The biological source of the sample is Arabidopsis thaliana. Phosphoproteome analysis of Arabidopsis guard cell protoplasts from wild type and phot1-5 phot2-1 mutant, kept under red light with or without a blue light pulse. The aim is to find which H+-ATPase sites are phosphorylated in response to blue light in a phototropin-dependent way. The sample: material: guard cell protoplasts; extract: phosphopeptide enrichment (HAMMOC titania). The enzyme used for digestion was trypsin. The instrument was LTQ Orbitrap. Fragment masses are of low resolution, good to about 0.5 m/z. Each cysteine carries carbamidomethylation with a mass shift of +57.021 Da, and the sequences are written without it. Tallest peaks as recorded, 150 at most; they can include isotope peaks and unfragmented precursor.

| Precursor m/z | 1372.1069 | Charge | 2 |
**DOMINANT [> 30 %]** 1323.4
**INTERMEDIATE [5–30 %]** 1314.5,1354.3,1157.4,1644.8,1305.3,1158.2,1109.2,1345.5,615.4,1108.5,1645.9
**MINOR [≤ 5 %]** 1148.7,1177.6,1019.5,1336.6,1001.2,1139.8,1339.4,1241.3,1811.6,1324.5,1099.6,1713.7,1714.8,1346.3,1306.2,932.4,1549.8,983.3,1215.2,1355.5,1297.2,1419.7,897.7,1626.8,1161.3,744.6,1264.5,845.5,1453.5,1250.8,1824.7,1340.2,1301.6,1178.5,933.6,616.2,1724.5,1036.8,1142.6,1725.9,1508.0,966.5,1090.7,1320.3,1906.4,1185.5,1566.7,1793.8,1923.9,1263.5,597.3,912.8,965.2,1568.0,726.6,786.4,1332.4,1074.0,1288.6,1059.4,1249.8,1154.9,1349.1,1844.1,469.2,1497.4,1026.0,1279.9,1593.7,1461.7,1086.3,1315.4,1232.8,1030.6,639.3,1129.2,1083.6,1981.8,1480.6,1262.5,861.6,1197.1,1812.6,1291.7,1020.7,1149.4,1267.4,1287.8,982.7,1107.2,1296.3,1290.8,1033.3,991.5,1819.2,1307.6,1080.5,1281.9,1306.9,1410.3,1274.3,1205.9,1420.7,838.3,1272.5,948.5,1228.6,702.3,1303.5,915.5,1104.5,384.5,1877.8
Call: SQVDGSTEQS[Phospho]PKLESASSTEPEELK 0.50; alternatively SQVDGS[Phospho]TEQSPKLESASSTEPEELK 0.30; alternatively SQVDGST[Phospho]EQSPKLESASSTEPEELK 0.20
Same sequence; the site is what is uncertain.
Neutral mass: 2742.199 Da
Identified fragments for the leading candidate: 1323.4 [p-H3PO4^2+], 1157.4 [y21^2+], 1644.8 [y15], 615.4 [y5], 1108.5 [y21-H3PO4^2+], 1645.9 [y15 iso1], 1148.7 [y21-H2O^2+], 1177.6 [y11], 1019.5 [y9], 1339.4 [b13-H3PO4], 1099.6 [b10], 1215.2 [y22^2+], 1020.7 [y9 iso1]